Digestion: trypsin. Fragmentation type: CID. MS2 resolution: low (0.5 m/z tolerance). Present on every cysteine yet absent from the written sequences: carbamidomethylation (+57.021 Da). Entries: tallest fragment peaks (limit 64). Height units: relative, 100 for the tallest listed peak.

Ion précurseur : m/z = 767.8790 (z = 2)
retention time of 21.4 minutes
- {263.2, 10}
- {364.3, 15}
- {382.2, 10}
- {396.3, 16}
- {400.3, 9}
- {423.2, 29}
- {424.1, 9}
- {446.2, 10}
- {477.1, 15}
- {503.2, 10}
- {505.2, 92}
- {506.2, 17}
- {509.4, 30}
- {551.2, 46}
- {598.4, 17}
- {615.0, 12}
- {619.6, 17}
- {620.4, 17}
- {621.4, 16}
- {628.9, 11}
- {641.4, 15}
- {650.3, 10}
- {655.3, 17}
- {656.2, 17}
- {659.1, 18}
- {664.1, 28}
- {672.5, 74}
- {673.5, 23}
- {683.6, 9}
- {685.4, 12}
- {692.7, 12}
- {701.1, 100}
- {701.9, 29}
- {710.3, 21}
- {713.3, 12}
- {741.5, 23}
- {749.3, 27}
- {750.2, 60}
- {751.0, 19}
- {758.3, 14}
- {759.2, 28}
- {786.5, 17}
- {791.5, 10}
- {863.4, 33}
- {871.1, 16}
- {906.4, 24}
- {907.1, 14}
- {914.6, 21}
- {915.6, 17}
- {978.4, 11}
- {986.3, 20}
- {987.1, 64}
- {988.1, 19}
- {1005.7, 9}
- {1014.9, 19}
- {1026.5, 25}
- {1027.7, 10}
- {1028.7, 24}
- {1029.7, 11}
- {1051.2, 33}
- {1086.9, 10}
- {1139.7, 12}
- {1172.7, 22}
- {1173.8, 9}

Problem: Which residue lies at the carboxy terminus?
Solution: Aspartate, D.

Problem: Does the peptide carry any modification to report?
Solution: No, none.

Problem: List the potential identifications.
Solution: PKVALYNQNGSTAGD (0.99)

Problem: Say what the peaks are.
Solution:
- y_7, 621.4
- y_8, 749.3
- y_9, 863.4
- y_10, 1026.5
- y_11, 1139.7
- b_4, 396.3
- b_5, 509.4
- b_6, 672.5
- b_7, 786.5
- b_8, 914.6
- b_9, 1028.7
- b_11, 1172.7
- p-H2O 2+, 759.2
- b_6 isotope, 673.5
- y_10 isotope, 1027.7
- b_9 isotope, 1029.7
- b_11 isotope, 1173.8

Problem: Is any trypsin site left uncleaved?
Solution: Count: 1. Location: after K2.

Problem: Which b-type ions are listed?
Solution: b4, b5, b6, b7, b8, b9 and b11.